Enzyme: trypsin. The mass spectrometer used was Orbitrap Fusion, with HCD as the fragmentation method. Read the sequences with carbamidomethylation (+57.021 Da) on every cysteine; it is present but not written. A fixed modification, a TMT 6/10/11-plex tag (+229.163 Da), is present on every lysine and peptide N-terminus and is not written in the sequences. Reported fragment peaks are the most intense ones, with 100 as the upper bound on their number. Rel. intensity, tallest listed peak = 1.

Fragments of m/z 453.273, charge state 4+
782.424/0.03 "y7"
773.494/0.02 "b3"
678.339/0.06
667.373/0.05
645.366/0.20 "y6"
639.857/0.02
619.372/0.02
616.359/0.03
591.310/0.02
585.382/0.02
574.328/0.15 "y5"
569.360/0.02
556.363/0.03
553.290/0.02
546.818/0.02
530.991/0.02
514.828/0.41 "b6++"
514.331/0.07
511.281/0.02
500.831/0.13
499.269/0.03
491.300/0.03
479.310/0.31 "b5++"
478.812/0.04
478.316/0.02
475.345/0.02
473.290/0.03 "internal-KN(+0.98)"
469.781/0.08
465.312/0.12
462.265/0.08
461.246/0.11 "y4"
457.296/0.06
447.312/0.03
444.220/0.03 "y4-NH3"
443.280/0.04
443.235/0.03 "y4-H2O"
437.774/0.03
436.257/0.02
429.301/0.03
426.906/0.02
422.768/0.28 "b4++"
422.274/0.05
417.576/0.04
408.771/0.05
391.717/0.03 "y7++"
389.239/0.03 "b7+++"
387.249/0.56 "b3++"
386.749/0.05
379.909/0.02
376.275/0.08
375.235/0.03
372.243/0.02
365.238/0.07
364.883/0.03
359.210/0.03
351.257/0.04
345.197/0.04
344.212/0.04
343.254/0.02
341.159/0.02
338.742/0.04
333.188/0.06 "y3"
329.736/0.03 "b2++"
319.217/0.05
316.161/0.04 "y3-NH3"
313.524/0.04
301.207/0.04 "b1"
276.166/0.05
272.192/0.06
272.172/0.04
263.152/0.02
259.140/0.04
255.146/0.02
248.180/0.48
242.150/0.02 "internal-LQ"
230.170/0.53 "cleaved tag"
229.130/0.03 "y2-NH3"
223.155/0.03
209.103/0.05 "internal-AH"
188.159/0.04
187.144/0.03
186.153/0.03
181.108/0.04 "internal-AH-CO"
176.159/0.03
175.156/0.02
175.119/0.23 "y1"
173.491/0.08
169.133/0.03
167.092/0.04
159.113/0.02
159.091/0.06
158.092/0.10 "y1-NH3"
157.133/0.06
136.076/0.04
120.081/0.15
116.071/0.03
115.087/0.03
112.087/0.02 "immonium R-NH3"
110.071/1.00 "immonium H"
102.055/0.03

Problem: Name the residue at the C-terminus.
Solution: The residue is arginine (R).

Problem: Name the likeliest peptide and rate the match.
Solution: AKN(+0.98)ALAHALQSAR (99%)

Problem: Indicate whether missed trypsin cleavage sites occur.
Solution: 1 missed: after K2.

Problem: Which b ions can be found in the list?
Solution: b1, b2, b3, b4, b5, b6 and b7.